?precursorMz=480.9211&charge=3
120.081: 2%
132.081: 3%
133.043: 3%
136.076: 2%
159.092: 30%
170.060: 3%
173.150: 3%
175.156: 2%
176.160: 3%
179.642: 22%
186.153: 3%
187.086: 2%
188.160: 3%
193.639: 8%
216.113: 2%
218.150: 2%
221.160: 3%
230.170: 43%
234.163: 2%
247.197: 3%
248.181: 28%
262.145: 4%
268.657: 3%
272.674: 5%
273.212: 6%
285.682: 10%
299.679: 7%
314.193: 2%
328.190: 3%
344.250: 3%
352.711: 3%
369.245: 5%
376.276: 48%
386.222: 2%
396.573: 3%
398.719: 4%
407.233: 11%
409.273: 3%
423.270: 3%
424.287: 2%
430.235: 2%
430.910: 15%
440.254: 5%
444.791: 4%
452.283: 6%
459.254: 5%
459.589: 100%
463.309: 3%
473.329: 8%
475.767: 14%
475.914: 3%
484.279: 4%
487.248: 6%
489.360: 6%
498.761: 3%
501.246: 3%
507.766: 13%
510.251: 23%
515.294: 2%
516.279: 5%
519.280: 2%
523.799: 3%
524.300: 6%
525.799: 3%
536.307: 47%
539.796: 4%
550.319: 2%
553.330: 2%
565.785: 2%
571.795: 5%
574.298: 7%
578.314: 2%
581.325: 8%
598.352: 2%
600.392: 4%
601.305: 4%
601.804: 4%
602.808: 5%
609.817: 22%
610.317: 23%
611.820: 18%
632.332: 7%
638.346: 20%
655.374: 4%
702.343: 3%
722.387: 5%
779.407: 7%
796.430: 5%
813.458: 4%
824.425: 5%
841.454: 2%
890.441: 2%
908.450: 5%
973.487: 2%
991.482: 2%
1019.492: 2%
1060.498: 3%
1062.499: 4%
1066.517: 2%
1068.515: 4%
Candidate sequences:
1. (tmt)-RM(ox)EGWC(cam)K(tmt) | 99%
Chemical formula: C56[13C]8H103N15[15N]2O16S2 | Monoisotopic mass: 1439.7419 Da | Error: -0.3 ppm | Share of listed intensity explained: 41% | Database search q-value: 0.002 | Residues the ladder does not order: none
Matched peaks: {"376.28": "y1", "536.31": "y2", "268.66": "y2++", "722.39": "y3", "779.41": "y4", "908.45": "y5", "193.64": "b1++", "519.28": "y2-NH3", "890.44": "y5-H2O", "991.48": "y6-CH4SO", "515.29": "b2-H2O", "516.28": "b2-NH3", "598.35": "b3-CH4SO", "655.37": "b4-CH4SO", "702.34": "b4-NH3", "841.45": "b5-CH4SO", "459.59": "parent-CH4SO+++", "133.04": "imm C(cam)", "159.09": "imm W", "230.17": "whole tag"}

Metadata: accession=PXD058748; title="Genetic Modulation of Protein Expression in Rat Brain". Material from Rattus norvegicus was analysed. Recorded for this sample: material: whole brain. Digestion protease: trypsin. Acquisition: HCD on Orbitrap Fusion.